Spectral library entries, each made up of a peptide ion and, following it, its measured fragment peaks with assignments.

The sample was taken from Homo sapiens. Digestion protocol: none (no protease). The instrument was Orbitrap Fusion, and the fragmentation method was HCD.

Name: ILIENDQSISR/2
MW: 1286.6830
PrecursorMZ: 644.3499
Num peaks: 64
102.05 20 immonium E
105.38 21
112.09 23 immonium R-NH3
117.95 24
129.10 47
136.08 37
145.10 29
155.08 22
158.09 27 y1-NH3
173.09 41
173.49 57
175.12 106 y1
198.09 23
199.18 674 a2
199.19 26
215.14 81 internal-IE-CO
226.08 25 internal-EN-H2O
227.18 603 b2
243.13 106 internal-IE
244.09 43 internal-EN
245.12 51 y2-NH3
262.15 132 y2
313.12 36
329.18 21 internal-QSI
340.26 80 b3
341.11 47 internal-END-H2O
356.22 28 internal-LIE
357.18 22 internal-IEN
358.14 30 internal-NDQ
359.12 25 internal-END
375.23 58 y3
408.14 20
445.17 20 internal-NDQS
462.27 135 y4
469.30 57 b4
520.99 77
531.27 196 y9^2+
544.00 20
556.20 19
572.32 47 y5-H2O
573.30 59 y5-NH3
580.26 86
587.81 30 y10^2+
590.02 20
590.33 341 y5
591.02 22
604.04 26
607.27 21
610.21 23
635.34 35 precursor-H2O^2+
635.84 64 precursor-NH3^2+
688.32 24 y6-NH3
705.35 144 y6
800.45 32
801.38 36 y7-H2O
802.37 50 y7-NH3
819.40 601 y7
930.43 131 y8-H2O
931.42 93 y8-NH3
948.44 909 y8
959.41 41
1044.50 60 y9-NH3
1061.52 999 y9
1174.61 133 y10
Match probability: 0.99

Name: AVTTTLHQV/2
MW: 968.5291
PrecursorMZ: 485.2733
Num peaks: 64
84.04 154 immonium Q-NH3
84.08 96
86.10 792 immonium L/I
87.06 222
101.07 175 immonium Q
110.07 572 immonium H
118.09 360 y1
129.07 80
129.10 192
136.08 312
141.07 75
143.12 999 a2
158.09 79
171.11 528 b2
173.13 353
173.48 106
183.11 92
185.09 93
186.09 88
189.12 269
196.14 179
197.13 224
201.12 84
214.16 200
228.13 234 y2-H2O
229.12 110 y2-NH3
242.15 116
246.15 120 y2
251.15 152
266.13 124
271.19 87
272.16 122 b3
286.14 109
326.15 107
334.18 96
343.17 791
348.17 88
364.70 229
383.20 188 y3
391.20 366
400.22 176 y7^2+
426.72 971
440.23 84
453.74 147
467.26 153
475.74 79
476.26 692 precursor-H2O^2+
496.29 96 y4
526.27 92
554.27 827
597.34 175 y5
624.28 171
639.36 235
667.35 496
682.35 80
698.38 272 y6
723.35 114
728.39 461
769.42 87
781.40 583
799.43 800 y7
805.42 150
824.44 104
852.43 296
Match probability: 0.99

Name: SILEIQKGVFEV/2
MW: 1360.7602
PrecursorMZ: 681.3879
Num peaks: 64
120.08 246 immonium F
129.10 95
132.10 72
136.08 268
173.13 304 a2
173.48 144
183.11 32 b2-H2O
199.18 31
201.12 118 b2
215.14 89
221.09 42
229.12 113 y2-H2O
239.09 64
243.13 90
249.12 31
277.12 56
279.17 78
314.21 54 b3
321.13 91
355.11 53
356.22 30 internal-ILE
383.17 86
383.20 101
394.20 70 y3
443.25 61 b4
493.23 34
532.25 63
549.30 183
549.80 999
558.33 35 b10^2+
578.57 41
581.26 44
581.33 37 y10^2+
600.82 48
622.85 172 b11^2+
626.86 35
632.37 36
634.63 32
635.24 161
649.39 37
653.24 36
660.14 35
669.91 39
672.26 50
672.38 41 precursor-H2O^2+
678.38 52 y6
678.56 36
678.68 39
697.89 36
725.46 40
738.45 39
806.44 48 y7
819.42 50
820.43 62
860.47 33
869.43 82
878.51 37
919.52 94 y8
935.53 47
967.49 56
968.58 179 b9
1048.57 65 y9
1115.64 104 b10
1161.65 49 y10
Match probability: 0.99

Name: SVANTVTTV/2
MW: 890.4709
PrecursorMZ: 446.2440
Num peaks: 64
86.10 45
87.05 50 immonium N
91.06 358
92.06 45
114.09 53
118.09 409 y1
130.09 46
149.04 69
159.11 696 a2
167.06 207
168.06 73
173.13 107
173.48 62
175.11 62
185.09 36
186.09 88
187.11 337 b2
198.09 53
201.12 100 y2-H2O
203.10 124
216.10 50
219.13 400 y2
225.04 75
226.04 54
258.14 84 b3
269.12 147 internal-ANT-H2O
270.14 42
284.16 92
287.14 130 internal-ANT
302.17 49 y3-H2O
320.18 150 y3
325.99 46
342.02 84
343.00 31
344.00 93
359.03 356
360.03 999
368.19 63
372.19 31 b4
378.70 129
386.20 34 internal-VANT
428.23 158
429.09 35
430.09 728
437.24 56 precursor-H2O^2+
448.10 40
455.23 59 b5-H2O
473.24 57 b5
536.28 47
554.29 75 b6-H2O
570.29 38
572.30 65 b6
638.32 32
655.34 100 b7-H2O
656.33 56
669.36 148
673.35 56 b7
687.37 37 y7-H2O
705.38 56 y7
738.38 68
739.37 52
756.39 112 b8-H2O
757.38 54
774.40 51 b8
Match probability: 0.99